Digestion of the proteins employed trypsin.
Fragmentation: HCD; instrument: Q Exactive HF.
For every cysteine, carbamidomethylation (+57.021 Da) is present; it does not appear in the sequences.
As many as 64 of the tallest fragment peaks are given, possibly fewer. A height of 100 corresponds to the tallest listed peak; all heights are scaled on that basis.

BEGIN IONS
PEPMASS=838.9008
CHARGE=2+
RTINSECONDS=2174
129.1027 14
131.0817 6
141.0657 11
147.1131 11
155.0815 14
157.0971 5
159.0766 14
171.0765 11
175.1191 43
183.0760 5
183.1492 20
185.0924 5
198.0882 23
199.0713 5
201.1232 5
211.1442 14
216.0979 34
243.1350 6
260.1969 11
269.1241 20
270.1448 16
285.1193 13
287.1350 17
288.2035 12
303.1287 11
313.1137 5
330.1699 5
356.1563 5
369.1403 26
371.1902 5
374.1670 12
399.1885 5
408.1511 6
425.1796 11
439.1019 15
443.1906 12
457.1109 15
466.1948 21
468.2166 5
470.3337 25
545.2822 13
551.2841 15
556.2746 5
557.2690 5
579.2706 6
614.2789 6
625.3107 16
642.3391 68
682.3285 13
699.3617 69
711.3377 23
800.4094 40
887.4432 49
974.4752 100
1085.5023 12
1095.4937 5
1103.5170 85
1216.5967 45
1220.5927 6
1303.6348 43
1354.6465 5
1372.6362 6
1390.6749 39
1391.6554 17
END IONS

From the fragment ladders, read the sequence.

Precursor m/z 838.9008, charge 2+, neutral mass 1675.787 Da.

y ladder as read from the C-terminus, with water plus a proton (19.018) as the base:
y1 175.1191: +156.1013 = R
y2 288.2035: +113.0844 = L/I
y4 545.2822: +257.0787 = possibly C(+57.02) + P
y5 642.3391: +97.0569 = P
y6 699.3617: +57.0226 = G
y7 800.4094: +101.0477 = T
y8 887.4432: +87.0338 = S
y9 974.4752: +87.0320 = S
y10 1103.5170: +129.0418 = E
y11 1216.5967: +113.0797 = L/I
y12 1303.6348: +87.0381 = S
y13 1390.6749: +87.0401 = S
Last y ion to MH+: 286.12 = residues not identified by this step

For the b series, read from the N-terminus and start from a proton (1.007):
b2 159.0766: +158.0693 = possibly A + S, or G + T
b3 287.1350: +128.0584 = Q
b4 374.1670: +87.0320 = S

Partial sequence: [gap 158.0693]QSSLESSTGP[gap 257.0787]LR. Leu and Ile weigh the same, so both are written L.

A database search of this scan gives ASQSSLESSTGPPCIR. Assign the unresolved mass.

The gap of 158.0693 is AS, calculated 158.069.
The gap of 257.0787 is PC(+57.02), calculated 257.083.
Whole peptide: calculated 1675.784 Da, measured 1675.787.

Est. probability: 99%
Peak assignments: a2 = 131.0817; b2-H2O = 141.0657; internal GP = 155.0815; b2 = 159.0766; y1 = 175.1191; internal SQ-H2O = 198.0882; internal SL = 201.1232; internal SQ = 216.0979; internal LE = 243.1350; b3-H2O = 269.1241; internal SQS-H2O = 285.1193; b3 = 287.1350; y2 = 288.2035; internal SQS = 303.1287; b4-H2O = 356.1563; b4 = 374.1670; b5-H2O = 443.1906; y4 = 545.2822; b6-H2O = 556.2746; y5-NH3 = 625.3107; y5 = 642.3391; y6-NH3 = 682.3285; y6 = 699.3617; y7 = 800.4094; y8 = 887.4432; y9 = 974.4752; y10-H2O = 1085.5023; y10 = 1103.5170; y11 = 1216.5967; y12 = 1303.6348; y13 = 1390.6749